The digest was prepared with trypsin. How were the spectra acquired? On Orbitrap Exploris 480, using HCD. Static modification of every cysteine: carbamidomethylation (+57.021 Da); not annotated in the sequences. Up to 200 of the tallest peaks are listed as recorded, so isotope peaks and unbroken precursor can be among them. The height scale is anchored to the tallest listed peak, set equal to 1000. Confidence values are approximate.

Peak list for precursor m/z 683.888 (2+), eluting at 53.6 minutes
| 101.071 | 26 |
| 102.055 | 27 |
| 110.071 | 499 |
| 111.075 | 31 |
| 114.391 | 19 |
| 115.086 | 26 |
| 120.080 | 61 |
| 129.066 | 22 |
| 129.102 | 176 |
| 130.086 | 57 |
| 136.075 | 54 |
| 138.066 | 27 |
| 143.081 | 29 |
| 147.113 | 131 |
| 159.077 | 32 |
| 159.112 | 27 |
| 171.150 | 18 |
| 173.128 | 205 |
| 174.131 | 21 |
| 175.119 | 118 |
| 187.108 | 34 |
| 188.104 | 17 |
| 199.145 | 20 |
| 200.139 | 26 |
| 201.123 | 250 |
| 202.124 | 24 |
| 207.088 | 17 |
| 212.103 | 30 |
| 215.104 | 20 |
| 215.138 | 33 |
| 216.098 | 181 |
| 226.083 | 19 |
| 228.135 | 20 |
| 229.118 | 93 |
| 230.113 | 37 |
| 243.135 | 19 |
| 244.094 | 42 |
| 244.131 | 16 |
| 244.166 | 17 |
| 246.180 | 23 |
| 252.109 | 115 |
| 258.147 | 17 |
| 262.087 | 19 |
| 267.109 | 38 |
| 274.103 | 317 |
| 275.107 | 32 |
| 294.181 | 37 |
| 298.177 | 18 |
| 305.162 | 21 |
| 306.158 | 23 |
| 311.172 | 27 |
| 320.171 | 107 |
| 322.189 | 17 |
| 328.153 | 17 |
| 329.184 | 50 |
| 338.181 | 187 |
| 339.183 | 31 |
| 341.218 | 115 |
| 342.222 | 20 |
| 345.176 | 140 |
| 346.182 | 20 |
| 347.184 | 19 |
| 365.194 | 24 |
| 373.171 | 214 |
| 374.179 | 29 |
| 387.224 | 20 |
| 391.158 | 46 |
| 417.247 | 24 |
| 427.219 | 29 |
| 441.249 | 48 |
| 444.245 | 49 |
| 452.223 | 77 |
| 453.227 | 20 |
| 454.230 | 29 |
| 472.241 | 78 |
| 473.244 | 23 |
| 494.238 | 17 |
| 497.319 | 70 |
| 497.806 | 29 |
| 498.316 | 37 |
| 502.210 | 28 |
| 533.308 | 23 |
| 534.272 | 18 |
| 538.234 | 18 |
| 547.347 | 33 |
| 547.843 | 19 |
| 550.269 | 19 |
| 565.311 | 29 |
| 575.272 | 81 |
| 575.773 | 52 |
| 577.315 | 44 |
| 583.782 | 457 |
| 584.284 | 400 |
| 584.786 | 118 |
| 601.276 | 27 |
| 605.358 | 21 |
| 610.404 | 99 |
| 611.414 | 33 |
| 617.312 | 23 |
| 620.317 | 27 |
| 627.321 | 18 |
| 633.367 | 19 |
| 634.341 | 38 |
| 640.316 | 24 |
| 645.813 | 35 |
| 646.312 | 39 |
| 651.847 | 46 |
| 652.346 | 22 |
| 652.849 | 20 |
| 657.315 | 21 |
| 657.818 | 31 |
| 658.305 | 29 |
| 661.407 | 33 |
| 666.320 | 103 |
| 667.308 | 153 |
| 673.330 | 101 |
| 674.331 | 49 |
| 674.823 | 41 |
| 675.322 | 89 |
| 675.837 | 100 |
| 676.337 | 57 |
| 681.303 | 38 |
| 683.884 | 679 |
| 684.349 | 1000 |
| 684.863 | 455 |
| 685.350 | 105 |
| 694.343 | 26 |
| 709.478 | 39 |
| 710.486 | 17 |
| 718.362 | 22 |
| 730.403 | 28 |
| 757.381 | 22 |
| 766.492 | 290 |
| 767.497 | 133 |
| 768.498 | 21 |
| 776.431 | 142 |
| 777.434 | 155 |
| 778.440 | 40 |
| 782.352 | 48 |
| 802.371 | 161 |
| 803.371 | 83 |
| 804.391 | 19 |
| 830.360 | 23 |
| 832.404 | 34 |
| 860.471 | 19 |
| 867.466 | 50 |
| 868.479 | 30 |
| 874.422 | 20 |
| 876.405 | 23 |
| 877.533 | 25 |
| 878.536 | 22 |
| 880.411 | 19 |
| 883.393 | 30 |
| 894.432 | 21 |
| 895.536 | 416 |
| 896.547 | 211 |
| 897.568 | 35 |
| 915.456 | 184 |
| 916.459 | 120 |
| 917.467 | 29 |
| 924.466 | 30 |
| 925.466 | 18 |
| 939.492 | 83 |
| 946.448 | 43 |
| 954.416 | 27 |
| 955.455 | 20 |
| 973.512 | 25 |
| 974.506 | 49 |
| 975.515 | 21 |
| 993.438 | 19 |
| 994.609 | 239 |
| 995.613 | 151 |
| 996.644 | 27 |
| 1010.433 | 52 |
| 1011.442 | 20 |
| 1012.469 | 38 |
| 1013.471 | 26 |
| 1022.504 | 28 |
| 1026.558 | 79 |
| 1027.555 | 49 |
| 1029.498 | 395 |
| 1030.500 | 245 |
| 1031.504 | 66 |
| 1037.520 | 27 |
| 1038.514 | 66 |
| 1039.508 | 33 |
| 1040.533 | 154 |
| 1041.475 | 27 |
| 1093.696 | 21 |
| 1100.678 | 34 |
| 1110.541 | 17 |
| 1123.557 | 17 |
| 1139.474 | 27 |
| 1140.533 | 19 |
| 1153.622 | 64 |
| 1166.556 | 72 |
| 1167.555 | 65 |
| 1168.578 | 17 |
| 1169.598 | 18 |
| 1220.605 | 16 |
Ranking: {"TGDVVEGVIRPPK": "99%"}
Monoisotopic mass: 1365.7616 Da
Marked peaks: y1 at 147.113, y2 at 244.166, y3 at 341.218, y4 at 497.319, y5 at 610.404, y6 at 709.478, y7 at 766.492, y8 at 895.536, y9 at 994.609, y9 2+ at 497.806, y12 2+ at 633.367, b2 at 159.077, b3 at 274.103, b4 at 373.171, b5 at 472.241, b7 at 658.305, b10 at 1026.558, y1-H2O at 129.102, y1-NH3 at 130.086, y8-H2O at 877.533, b5-H2O at 454.230, a4 at 345.176, a5 at 444.245, p 2+ at 683.884, E immonium at 102.055, b3 13C at 275.107, y3 13C at 342.222, a4 13C at 346.182, b5 13C at 473.244, y6 13C at 710.486, y7 13C at 767.497, y7 13C2 at 768.498, y8-H2O 13C at 878.536, y8 13C at 896.547, y9 13C at 995.613, b10 13C at 1027.555
Likely also present: SIHNLESTYFR, charge 2, m/z 683.84; its peaks: y1 at 175.119, b2 at 201.123, y2 at 322.189, b3 at 338.181, b4 at 452.223, b5 at 565.311, y5 at 673.330, y6 at 802.371, y7 at 915.456, y8 at 1029.498, y9 at 1166.556